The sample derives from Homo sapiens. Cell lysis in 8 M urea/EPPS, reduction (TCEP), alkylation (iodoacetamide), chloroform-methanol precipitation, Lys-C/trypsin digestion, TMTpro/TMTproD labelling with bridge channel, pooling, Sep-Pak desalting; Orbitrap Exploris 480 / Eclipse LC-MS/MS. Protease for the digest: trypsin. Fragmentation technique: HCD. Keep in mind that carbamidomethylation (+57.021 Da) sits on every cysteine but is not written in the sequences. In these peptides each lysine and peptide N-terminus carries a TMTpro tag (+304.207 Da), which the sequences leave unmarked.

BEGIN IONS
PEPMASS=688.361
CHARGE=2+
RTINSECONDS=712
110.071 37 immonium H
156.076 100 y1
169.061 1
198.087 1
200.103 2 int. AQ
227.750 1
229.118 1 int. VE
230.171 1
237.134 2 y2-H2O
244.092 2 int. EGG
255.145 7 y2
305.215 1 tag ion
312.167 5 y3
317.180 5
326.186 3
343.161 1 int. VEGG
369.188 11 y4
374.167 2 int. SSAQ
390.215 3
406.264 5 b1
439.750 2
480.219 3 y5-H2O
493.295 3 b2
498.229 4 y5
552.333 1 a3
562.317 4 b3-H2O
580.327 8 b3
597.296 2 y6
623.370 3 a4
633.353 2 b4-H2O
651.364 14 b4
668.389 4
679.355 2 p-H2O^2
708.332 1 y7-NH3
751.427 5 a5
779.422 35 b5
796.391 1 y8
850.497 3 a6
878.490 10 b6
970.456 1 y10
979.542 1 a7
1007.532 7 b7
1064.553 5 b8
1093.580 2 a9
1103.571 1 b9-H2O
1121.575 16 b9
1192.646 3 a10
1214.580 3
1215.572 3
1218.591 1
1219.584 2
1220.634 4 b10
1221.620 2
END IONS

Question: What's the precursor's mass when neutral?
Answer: A neutral mass of 1374.707 Da follows from (m/z − 1.00728) × 2.

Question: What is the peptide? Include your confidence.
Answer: TSSAQVEGGVH
Probability: 99%